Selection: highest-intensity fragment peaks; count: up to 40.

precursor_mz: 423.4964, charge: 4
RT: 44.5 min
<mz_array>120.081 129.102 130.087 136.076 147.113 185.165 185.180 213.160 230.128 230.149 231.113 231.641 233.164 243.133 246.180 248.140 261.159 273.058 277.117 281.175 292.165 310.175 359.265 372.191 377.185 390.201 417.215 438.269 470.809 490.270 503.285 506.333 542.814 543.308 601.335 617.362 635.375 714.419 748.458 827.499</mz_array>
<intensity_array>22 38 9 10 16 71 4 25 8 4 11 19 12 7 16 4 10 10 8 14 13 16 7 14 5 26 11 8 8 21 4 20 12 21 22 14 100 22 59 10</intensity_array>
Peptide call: TKM[Oxidation]LVQFLLYKYK
Match probability: 99%
Chemical formula: C82H131N17O19S
Mass error: +2.2 ppm
Share of listed intensity explained: 32%
Backbone bonds with an ion: 9 of 12
Source protein: Melanoma-associated antigen B4 (MAGEB4, O15481)
Location: 113-125
Protein's organism: Homo sapiens
Precursor neutral mass: 1689.956 Da
Peak assignments: 120.081 -> F immonium, 129.102 -> y1-H2O, 130.087 -> y1-NH3, 136.076 -> Y immonium, 147.113 -> y1, 230.149 -> b2, 292.165 -> y2-H2O, 310.175 -> y2, 377.185 -> b3, 438.269 -> y3, 490.270 -> b4, 543.308 -> y8-NH3^2, 601.335 -> y4, 714.419 -> y5, 827.499 -> y6

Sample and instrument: Derived from Homo sapiens. For digestion, trypsin was used. Fragmented by HCD.